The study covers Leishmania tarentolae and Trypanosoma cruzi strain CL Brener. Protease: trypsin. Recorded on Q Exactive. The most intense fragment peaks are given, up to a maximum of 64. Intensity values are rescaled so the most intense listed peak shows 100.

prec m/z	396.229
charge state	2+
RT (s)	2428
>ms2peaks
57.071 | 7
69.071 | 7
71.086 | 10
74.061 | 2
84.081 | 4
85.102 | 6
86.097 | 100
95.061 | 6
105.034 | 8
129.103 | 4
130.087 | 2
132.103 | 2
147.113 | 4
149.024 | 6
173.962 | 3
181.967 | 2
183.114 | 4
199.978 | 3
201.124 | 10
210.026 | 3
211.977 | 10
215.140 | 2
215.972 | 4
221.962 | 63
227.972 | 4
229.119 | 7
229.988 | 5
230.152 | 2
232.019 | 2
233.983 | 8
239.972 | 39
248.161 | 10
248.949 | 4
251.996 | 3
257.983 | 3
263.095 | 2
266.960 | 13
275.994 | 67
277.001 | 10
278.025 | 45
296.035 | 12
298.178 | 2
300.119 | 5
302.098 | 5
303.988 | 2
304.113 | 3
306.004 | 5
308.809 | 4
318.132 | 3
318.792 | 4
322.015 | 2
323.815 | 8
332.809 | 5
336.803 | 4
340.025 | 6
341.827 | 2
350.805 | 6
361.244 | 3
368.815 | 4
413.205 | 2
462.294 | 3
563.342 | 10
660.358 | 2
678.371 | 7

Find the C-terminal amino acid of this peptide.
It is lysine (K).

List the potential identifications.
{"IDTTLTK": "99%"}

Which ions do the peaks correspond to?
Imm-L/I at 86.097, y2 at 248.161, y5 at 563.342, a2 at 201.124, b2 at 229.119, y6 at 678.371, int(DTT-18) at 300.119, y1 at 147.113, y1-18 at 129.103, Imm-K-17 at 84.081, int(DTT) at 318.132, y3 at 361.244, y4 at 462.294, y6-18 at 660.358, y2-18 at 230.152, b4-18 at 413.205, y1-17 at 130.087, Imm-T at 74.061

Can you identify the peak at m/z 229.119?
m/z: 229.119 | Ion: b2 | Description: the first 2 residues (ID), charge 1+

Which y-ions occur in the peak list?
y1, y2, y3, y4, y5 and y6.

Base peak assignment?
Peak m/z 86.097 -> Imm-L/I: the immonium ion of leucine or isoleucine.